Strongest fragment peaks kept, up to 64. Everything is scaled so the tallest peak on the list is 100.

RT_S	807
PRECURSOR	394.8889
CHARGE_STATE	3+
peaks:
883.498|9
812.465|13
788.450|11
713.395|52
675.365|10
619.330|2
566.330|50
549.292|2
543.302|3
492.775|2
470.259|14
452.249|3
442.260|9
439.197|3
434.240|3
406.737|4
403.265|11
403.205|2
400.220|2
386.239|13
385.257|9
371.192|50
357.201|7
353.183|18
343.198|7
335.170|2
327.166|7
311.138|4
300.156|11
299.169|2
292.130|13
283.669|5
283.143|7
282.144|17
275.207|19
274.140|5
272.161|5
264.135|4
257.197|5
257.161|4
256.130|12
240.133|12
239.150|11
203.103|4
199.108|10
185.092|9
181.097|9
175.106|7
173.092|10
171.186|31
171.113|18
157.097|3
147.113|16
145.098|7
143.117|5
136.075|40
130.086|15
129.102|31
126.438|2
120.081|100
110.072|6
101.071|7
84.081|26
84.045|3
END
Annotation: 147.113 y1+; 275.207 y2+; 403.265 y3+; 566.330 y4+; 283.669 y4++; 713.395 y5+; 357.201 y5++; 812.465 y6+; 406.737 y6++; 883.498 y7+; 442.260 y7++; 492.775 y8++; 543.302 y9++; 199.108 b2+; 300.156 b3+; 371.192 b4+; 470.259 b5+; 129.102 y1-H2O+; 130.086 y1-NH3+; 257.197 y2-H2O+; 385.257 y3-H2O+; 386.239 y3-NH3+; 181.097 b2-H2O+; 282.144 b3-H2O+; 353.183 b4-H2O+; 452.249 b5-H2O+; 171.113 a2+; 272.161 a3+; 343.198 a4+; 145.098 TA-CO internal; 173.092 TA internal; 175.106 TT-CO internal; 185.092 TT-H2O internal; 203.103 TT internal; 256.130 TTA-H2O internal; 257.161 QK internal; 264.135 YQ-CO internal; 274.140 TTA internal; 283.143 FY-CO internal; 292.130 YQ internal; 311.138 FY internal; 439.197 FYQ internal; 84.045 imm. Q-NH3; 84.081 imm. K-NH3; 101.071 imm. Q; 120.081 imm. F; 136.075 imm. Y
Top candidate: PTTAVFYQKK
Conf.: 99%
Next best: none in contention
Formula: C56H87N13O15
Error: +0.3 ppm
Bonds covered: 9 of 9
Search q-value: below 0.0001
Protein match: APP protein (app, Q50JB7)
Residues: 7-16
Organism: Sordaria macrospora
Termini: one end was not made by the enzyme
Order taken from the database: none

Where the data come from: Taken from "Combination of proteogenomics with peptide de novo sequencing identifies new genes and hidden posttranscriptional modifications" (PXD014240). The sample was prepared from Sordaria macrospora. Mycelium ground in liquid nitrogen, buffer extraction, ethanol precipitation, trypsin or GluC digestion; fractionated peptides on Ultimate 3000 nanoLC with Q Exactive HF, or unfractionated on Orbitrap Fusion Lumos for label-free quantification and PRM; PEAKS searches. The sample: strain: R19027 (wild type); genotype: wild type; genome: PRJNA391581; material: mycelium; time: 7 days; medium: BMM liquid medium; method: trypsin digestion, pH 8. For digestion, trypsin was used.